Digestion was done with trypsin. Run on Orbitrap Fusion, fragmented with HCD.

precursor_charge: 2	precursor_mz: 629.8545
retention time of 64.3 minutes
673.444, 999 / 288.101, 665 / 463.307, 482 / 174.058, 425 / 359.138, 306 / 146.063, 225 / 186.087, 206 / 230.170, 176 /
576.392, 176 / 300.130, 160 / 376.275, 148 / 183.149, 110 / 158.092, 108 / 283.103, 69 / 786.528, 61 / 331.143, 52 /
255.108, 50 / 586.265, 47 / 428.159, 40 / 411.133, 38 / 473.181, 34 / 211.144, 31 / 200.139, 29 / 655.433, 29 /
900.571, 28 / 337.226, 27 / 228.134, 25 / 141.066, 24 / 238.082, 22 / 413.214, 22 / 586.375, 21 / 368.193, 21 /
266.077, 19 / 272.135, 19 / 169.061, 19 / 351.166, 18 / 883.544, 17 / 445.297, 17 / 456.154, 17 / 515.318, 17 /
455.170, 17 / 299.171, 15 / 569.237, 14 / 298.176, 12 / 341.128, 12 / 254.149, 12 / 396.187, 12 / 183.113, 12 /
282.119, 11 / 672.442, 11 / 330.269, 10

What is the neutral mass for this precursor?
1257.694 Da, found by subtracting 1.00728 from the m/z and multiplying the difference by 2.

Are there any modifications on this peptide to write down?
Yes, specifically acetylation on the N-terminus and a TMT 6/10/11-plex tag on K9.

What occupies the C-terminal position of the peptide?
Lysine (K).

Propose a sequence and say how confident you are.
[+42.0106]-MNANLPISK[+229.1629]
Est. probability: 0.99
Not ruled out: none

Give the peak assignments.
- y4, 673.444
- b2, 288.101
- y2, 463.307
- b1, 174.058
- b3, 359.138
- a1, 146.063
- int(NA), 186.087
- tag ion, 230.170
- y3, 576.392
- int(NAN), 300.130
- y1, 376.275
- int(LP-CO), 183.149
- int(NA-CO), 158.092
- y5, 786.528
- a3, 331.143
- b5, 586.265
- b4, 473.181
- int(LP), 211.144
- int(NL-CO), 200.139
- y4-H2O, 655.433
- y6, 900.571
- y4^2, 337.226
- int(NL), 228.134
- int(NANL), 413.214
- y6-NH3, 883.544
- y2-H2O, 445.297
- b4-NH3, 456.154
- b4-H2O, 455.170
- int(ANL), 299.171
- b5-NH3, 569.237
- int(PIS), 298.176
- b3-H2O, 341.128

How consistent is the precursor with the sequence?
Compared with the calculated m/z (629.8550), the error amounts to -0.8 ppm.

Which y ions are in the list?
y1, y2, y3, y4, y5 and y6.

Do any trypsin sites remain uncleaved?
Count: 0.

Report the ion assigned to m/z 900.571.
m/z 900.571 is due to y6, that is, the last 6 residues (NLPISK), charge 1+.